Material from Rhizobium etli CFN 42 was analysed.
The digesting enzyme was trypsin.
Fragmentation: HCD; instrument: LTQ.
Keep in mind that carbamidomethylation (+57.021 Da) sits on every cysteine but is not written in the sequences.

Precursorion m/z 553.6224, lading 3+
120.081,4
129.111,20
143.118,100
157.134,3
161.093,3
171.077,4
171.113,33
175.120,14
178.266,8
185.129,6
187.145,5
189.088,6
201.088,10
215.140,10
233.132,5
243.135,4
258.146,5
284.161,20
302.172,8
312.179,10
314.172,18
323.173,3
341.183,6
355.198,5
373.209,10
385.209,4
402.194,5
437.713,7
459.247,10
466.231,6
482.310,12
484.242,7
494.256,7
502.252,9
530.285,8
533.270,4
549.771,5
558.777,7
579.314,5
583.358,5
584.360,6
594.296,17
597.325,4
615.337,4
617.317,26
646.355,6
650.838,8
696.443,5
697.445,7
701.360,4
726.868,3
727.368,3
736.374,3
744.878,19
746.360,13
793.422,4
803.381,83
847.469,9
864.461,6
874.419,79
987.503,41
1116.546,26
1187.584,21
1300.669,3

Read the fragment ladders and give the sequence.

The neutral mass is 1657.845 Da for the 3+ precursor at m/z 553.6224.

y series | from C-terminus | start H2O + H+ (19.018):
y1 175.120: +156.102 = R
y2 312.179: +137.059 = H
y3 459.247: +147.068 = F
y4 530.285: +71.038 = A
y5 617.317: +87.032 = S
y6 746.360: +129.043 = E
y7 803.381: +57.021 = G
y8 874.419: +71.038 = A
y9 987.503: +113.084 = L/I
y10 1116.546: +129.043 = E
y11 1187.584: +71.038 = A
y12 1300.669: +113.085 = L/I
From the last y ion to the intact peptide (MH+): 358.18 = an open gap

Take a proton (1.007) as the start and read the b series from the N-terminus:
b2 171.113: +170.106 = perhaps A + V, or G + L/I (order unknown)
b3 258.146: +87.033 = S

Joining the ladders at b 258.146 and y 1300.669: 101.04 = T

These singly charged ions give only part of the sequence: <gap 170.106>STLAELAGESAFHR. I and L are not distinguished.

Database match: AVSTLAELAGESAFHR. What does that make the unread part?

Gap 170.106 -> AV (170.106)
Total: 1657.842 Da calculated, 1657.845 Da from the precursor.

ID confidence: 0.99
Peak annotations: y1 at 175.120; y2 at 312.179; y3 at 459.247; y4 at 530.285; y5 at 617.317; y6 at 746.360; y7 at 803.381; y7^2 at 402.194; y8 at 874.419; y8^2 at 437.713; y9 at 987.503; y9^2 at 494.256; y10 at 1116.546; y10^2 at 558.777; y11 at 1187.584; y11^2 at 594.296; y12 at 1300.669; y12^2 at 650.838; y13^2 at 701.360; y14^2 at 744.878; b2 at 171.113; b3 at 258.146; y10-18^2 at 549.771; b4-18 at 341.183; a2 at 143.118; LA-28 internal at 157.134; ST-28 internal at 161.093; ST-18 internal at 171.077; LA internal at 185.129; TL-28 internal at 187.145; ST internal at 189.088; AE internal at 201.088; TL internal at 215.140; EL internal at 243.135; STL-18 internal at 284.161; STL internal at 302.172; LAE internal at 314.172; STLA internal at 373.209; AELA internal at 385.209; imm F at 120.081